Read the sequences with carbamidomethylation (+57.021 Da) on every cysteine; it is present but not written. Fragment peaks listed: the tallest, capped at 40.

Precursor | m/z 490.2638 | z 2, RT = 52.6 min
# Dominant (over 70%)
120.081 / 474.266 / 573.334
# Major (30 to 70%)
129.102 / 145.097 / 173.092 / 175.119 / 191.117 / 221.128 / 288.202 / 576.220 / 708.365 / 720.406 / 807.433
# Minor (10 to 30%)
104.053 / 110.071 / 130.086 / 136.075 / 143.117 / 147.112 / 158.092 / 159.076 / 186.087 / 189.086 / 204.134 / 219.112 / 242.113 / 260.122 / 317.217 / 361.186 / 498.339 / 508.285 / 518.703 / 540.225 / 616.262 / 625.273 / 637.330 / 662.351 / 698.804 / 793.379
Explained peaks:
y1	175.119
y2	288.202
y4	474.266
y5	573.334
y6	720.406
b2	159.076
b3	260.122
y1-NH3	158.092
b3-H2O	242.113
immonium F	120.081
Ranking: {"TGTFVGELR": "99%"}
PTMs: none; Chemical formula: C43H70N12O14; Monoisotopic mass: 978.5134 Da; Precursor error: -0.4 ppm; Explained intensity: 39%; Cleavages seen: 6 of 8; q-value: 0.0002; Protein match: Methyltransferase domain-containing protein (AXG93_872s1150, A0A176VMY2); Species: Marchantia polymorpha; Neutral mass: 978.513 Da; Order taken from the database: T1-G2, G6-E7

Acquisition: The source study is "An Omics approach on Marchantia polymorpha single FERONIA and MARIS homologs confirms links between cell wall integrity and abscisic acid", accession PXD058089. organism=Marchantia polymorpha. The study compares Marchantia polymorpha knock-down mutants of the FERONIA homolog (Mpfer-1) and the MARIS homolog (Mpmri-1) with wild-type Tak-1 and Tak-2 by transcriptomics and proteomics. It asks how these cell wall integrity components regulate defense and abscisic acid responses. Recorded for this sample: run type: fraction series; material: thallus with rhizoids; pooled conditions: Tak-1, Tak-2, Mpfer-1, Mpmri-1; extract: strong cation exchange fractionation; fraction: SCX fraction 7. The enzyme used for digestion was trypsin. The peptide ions were fragmented by HCD; the mass spectrometer was Q Exactive Plus.